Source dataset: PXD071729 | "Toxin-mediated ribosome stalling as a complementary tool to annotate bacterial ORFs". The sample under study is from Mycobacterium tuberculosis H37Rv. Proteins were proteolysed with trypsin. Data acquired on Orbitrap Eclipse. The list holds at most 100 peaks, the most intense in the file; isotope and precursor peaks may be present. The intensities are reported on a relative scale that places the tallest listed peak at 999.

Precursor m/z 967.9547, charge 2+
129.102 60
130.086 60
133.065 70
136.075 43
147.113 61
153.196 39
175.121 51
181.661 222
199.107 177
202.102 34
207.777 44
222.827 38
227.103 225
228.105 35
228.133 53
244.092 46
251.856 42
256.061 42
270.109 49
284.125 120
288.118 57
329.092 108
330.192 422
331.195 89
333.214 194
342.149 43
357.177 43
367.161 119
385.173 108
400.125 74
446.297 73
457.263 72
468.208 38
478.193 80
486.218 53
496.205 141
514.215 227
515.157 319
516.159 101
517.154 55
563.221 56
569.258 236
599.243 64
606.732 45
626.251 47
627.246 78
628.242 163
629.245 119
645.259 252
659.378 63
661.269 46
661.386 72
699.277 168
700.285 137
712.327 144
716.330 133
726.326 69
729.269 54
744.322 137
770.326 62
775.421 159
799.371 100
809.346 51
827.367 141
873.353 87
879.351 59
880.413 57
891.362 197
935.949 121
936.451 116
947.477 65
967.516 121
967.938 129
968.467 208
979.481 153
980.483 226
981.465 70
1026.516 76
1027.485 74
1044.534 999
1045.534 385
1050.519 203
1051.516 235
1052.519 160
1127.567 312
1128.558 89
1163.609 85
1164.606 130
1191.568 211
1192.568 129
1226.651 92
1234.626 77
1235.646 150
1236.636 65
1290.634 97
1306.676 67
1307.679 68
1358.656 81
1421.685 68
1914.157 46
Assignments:
ion	m/z
y1 +K	147.113
y3 +SV	333.214
y4 +I	446.297
y6 +TN	661.386
y7 +N	775.421
y9 +GD	947.477
y10 +P	1044.534
y11 +M(+15.99)	1191.568
y12 +V	1290.634
y13 +M	1421.685
b2 +PE	227.103
b3 +G	284.125
b4 +T	385.173
b5 +E	514.215
b6 +M	645.259
b7 +V	744.322
b8 +M(+15.99)	891.362
y1-H2O	129.102
y1-NH3	130.086
y10-H2O	1026.516
y11-CH4SO	1127.567
b4-H2O	367.161
b5-H2O	496.205
b6-H2O	627.246
b7-H2O	726.326
b8-CH4SO	827.367
b8-H2O	873.353
a2	199.107
a4	357.177
a5	486.218
a7	716.330
prec-CH4SO++	935.949
int PGD	270.109
int EGT	288.118
int PGDNTN	599.243
b2 M+1	228.105
prec-CH4SO++ M+1	936.451
y10 M+1	1045.534
y11 M+1	1192.568
Assignment: PEGTEMVM(+15.99)PGDNTNISVK
Certainty: strong, 90%
Modifications: oxidation on M8
Calculated mass: 1933.8761 Da
Share of listed intensity explained: 48%
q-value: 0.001
Source protein: Elongation factor Tu (tuf, P9WNN1)
Position in protein: 347-364
Taxon: Mycobacterium tuberculosis
Measured neutral mass: 1933.895 Da
Termini: one end was not made by the enzyme
Stretches of unproven order: P1-E2, G10-D11, T13-N14, S16-V17